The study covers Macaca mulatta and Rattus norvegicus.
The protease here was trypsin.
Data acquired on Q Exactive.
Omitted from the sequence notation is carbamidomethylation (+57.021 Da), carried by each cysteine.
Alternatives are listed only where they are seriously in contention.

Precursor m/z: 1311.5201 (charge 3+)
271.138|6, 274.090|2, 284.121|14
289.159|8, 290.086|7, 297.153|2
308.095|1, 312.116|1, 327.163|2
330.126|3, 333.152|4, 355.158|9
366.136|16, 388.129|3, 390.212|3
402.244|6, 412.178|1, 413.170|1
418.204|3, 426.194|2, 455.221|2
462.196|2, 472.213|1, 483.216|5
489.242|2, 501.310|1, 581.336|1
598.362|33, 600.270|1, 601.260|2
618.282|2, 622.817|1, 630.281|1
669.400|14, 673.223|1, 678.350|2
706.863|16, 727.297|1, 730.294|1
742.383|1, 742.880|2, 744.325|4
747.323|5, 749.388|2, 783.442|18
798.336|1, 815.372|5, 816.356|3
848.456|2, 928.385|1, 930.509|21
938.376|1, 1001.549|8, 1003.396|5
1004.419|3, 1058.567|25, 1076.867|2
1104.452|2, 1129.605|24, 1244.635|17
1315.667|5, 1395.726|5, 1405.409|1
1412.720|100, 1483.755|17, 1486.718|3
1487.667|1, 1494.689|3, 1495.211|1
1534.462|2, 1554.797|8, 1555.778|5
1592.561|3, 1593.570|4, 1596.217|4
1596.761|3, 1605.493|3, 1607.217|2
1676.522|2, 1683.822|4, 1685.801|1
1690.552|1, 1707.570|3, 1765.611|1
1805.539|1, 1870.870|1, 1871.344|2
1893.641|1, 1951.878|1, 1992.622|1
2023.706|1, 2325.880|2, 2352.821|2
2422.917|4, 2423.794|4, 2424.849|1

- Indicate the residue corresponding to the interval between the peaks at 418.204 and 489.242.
  The peaks are 71.038 apart, matching alanine (A) with residue mass 71.037.

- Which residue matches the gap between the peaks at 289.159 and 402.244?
  Gap of 113.085 observed, consistent with residue mass 113.084 for leucine or isoleucine (L/I).

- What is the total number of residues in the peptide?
  Length: 36 residues.

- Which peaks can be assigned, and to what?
  289.159: y(2) +NR; 402.244: y(3) +I; 501.310: y(4) +V; 598.362: y(5) +P; 669.400: y(6) +A; 783.442: y(7) +N; 930.509: y(8) +F; 1001.549: y(9) +A; 1058.567: y(10) +G; 1129.605: y(11) +A; 1244.635: y(12) +D; 622.817: y(12)^2+; 1315.667: y(13) +A; 1412.720: y(14) +P; 706.863: y(14)^2+; 1483.755: y(15) +A; 742.383: y(15)^2+; 1554.797: y(16) +A; 1683.822: y(17) +E; 271.138: b(3) +GVN; 418.204: b(4) +F; 489.242: b(5) +A; 618.282: b(6) +E; 747.323: b(7) +E; 1690.552: b(14); 581.336: y(5)-17; 472.213: b(5)-17; 600.270: b(6)-18; 601.260: b(6)-17; 730.294: b(7)-17; 1592.561: b(14)-98; 1707.570: b(15)-98; 1893.641: b(17)-98; 390.212: a(4); 284.121: int PAD; 312.116: int AEE-18; 330.126: int AEE; 333.152: int NFA; 355.158: int APAD; 412.178: int PADAG; 462.196: int NFAE; 483.216: int PADAGA; 742.880: y(15)^2+ isotope; 1593.570: b(14)-98 isotope

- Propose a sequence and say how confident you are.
  GVNFAEEPMHS[Phospho]DS[Phospho]EDGEEEEAAPADAGAFNAPVINR
Est. probability: 0.99

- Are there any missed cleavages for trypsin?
  Missed cleavages: none.

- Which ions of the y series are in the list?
  y2, y3, y4, y5, y6, y7, y8, y9, y10, y11, y12, y13, y14, y15, y16 and y17.